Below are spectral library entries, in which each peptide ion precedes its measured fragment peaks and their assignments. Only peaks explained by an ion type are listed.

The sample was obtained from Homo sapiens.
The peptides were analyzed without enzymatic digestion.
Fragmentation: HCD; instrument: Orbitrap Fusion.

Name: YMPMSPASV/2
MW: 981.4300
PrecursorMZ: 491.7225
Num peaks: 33
104.053 116 imm M
118.086 878 y1
136.076 511 imm Y
141.102 179 int. PA-28
157.097 71 int. SP-28
169.097 253 int. PA
185.092 126 int. SP
187.108 182 y2-18
201.106 263 int. MP-28
205.118 999 y2
229.100 313 int. MP
238.118 119 int. SPA-18
256.129 285 int. SPA
267.116 899 a2
276.155 76 y3
295.111 464 b2
298.122 239 int. PMS-18
316.133 516 int. PMS
343.162 69 int. SPAS
355.198 136 y4-18
373.208 522 y4
460.241 292 y5
482.718 78 prec-18^2+
484.223 274 int. PMSPA
523.206 77 b4
571.255 176 int. PMSPAS
592.226 97 b5-18
610.237 326 b5
670.324 236 y7-18
688.334 750 y7
778.326 541 b7
847.348 172 b8-18
865.358 402 b8
Confidence: 0.99

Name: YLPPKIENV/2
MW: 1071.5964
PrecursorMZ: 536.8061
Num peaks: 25
84.044 13 imm E-18
84.081 48 imm K-17
86.096 185 imm L/I
118.086 28 y1
136.076 475 imm Y
215.103 14 y2-17
226.155 91 int. PK
232.129 22 y2
249.160 430 a2
277.155 269 b2
323.208 54 int. PPK
339.239 37 int. PKI
390.219 14 y7-17^2+
398.732 999 y7^2+
436.292 28 int. LPPK
468.282 21 int. PKIE
565.335 55 int. PPKIE
582.325 15 b5-17
602.351 20 y5
679.378 53 int. PPKIEN
682.378 15 y6-17
699.403 151 y6
778.444 10 y7-18
779.430 28 y7-17
796.456 944 y7
Confidence: 0.99

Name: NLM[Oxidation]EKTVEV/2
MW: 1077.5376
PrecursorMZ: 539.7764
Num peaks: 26
84.044 289 imm E-18
84.081 367 imm K-17
86.096 999 imm L/I
87.055 75 a1
102.055 174 imm E
118.086 483 y1
173.129 282 int. TV-28
183.113 294 int. TV-18
200.140 504 a2
201.124 98 int. TV
228.135 200 b2
229.119 600 y2-18
247.129 220 y2
277.086 79 int. M[Oxidation]E
344.182 458 y6-17^2+
416.716 79 b7^2+
472.231 75 b8-18^2+
481.239 392 b8^2+
507.779 97 prec-64^2+
530.773 160 prec-18^2+
704.380 141 y6
733.358 92 b6
814.412 113 b7-18
832.423 458 b7
851.418 377 y7
961.464 233 b8
Confidence: 0.99

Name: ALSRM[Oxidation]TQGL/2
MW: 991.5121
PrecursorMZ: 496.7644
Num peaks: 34
84.044 125 imm Q-17
86.096 999 imm L/I
101.071 66 imm Q
132.102 261 y1
157.134 748 a2
185.129 266 b2
189.124 331 y2
244.141 35 int. SR
299.172 50 y3-18
300.156 36 y3-17
317.184 58 y3
393.701 73 b7-18^2+
402.706 150 b7^2+
404.703 52 y7^2+
428.263 76 b4
431.218 117 b8^2+
464.763 36 prec-64^2+
487.759 180 prec-18^2+
488.255 229 prec-17^2+
575.297 42 b5
612.349 31 b6-64
648.353 36 a6
676.347 150 b6
721.366 42 y6
740.408 80 b7-64
744.402 251 y7-64
776.410 53 a7
790.385 33 y7-18
791.374 167 y7-17
797.429 45 b8-64
804.405 375 b7
808.401 452 y7
844.400 40 b8-17
861.427 114 b8
Confidence: 0.99

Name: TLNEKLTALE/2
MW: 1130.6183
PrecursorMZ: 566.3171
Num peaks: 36
84.044 126 imm E-18
84.081 178 imm K-17
86.096 587 imm L/I
87.055 49 imm N
102.055 97 imm E
130.050 102 y1-18
148.060 495 y1
157.134 32 int. AL-28
185.128 33 int. AL
187.144 999 a2
197.129 28 b2-18
215.139 392 b2
216.098 33 int. NE-28
244.093 65 int. NE
261.145 199 y2
268.166 32 int. LTA-18
286.176 27 int. LTA
329.182 59 b3
332.182 36 y3
372.188 39 int. NEK
414.271 30 int. KLTA
458.225 59 b4
485.272 74 int. LNEK
492.790 179 b9^2+
557.311 75 prec-18^2+
586.321 76 b5
674.408 68 y6
681.394 51 b6-18
699.410 137 b6
800.451 91 b7
803.451 65 y7
853.478 101 b8-18
871.488 319 b8
900.465 30 y8-17
917.494 595 y8
984.573 250 b9
Confidence: 0.99

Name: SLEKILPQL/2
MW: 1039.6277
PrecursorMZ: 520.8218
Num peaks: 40
84.044 91 imm E-18
84.081 134 imm K-17
86.096 522 imm L/I
101.071 60 imm Q
132.102 187 y1
173.128 707 a2
198.124 50 int. PQ-28
199.181 39 int. IL-28
201.124 315 b2
226.119 267 int. PQ
227.176 22 int. IL
240.135 138 int. EK-18
242.150 93 y2-18
243.134 79 y2-17
258.145 86 int. EK
260.161 65 y2
330.166 76 b3
340.187 270 y3-17
353.219 53 int. LEK-18
355.271 44 int. KIL
357.214 727 y3
371.229 109 int. LEK
391.245 34 b7^2+
455.274 362 b8^2+
458.261 70 b4
470.298 79 y4
484.313 102 int. LEKI
511.817 56 prec-18^2+
512.311 96 prec-17^2+
543.351 29 a5
553.335 137 b5-18
571.346 311 b5
656.434 54 a6
666.420 29 b6-18
684.429 999 b6
711.476 56 y6
781.482 97 b7
823.493 57 y7-17
840.519 292 y7
909.541 226 b8
Confidence: 0.99